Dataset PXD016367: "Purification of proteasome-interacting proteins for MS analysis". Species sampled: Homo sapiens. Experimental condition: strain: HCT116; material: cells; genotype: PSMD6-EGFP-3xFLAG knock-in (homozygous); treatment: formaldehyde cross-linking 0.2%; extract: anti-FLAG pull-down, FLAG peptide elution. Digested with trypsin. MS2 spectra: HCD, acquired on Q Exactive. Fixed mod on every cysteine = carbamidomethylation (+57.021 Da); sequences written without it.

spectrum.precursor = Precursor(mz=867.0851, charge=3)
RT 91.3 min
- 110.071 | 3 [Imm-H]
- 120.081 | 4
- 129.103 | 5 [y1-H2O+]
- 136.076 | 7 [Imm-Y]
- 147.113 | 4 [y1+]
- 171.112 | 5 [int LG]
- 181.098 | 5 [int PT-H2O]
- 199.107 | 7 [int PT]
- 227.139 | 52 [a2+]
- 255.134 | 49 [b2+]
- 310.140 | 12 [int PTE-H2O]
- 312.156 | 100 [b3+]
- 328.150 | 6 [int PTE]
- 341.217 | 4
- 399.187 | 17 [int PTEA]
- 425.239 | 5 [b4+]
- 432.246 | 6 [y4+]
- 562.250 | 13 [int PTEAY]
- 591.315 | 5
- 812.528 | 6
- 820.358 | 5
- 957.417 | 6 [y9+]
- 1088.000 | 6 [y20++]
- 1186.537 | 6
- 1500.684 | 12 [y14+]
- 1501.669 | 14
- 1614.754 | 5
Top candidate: [Delta:H(2)C(2)]-DLGLPTEAYISVEEVHDDGTPTSK (prob. 40%)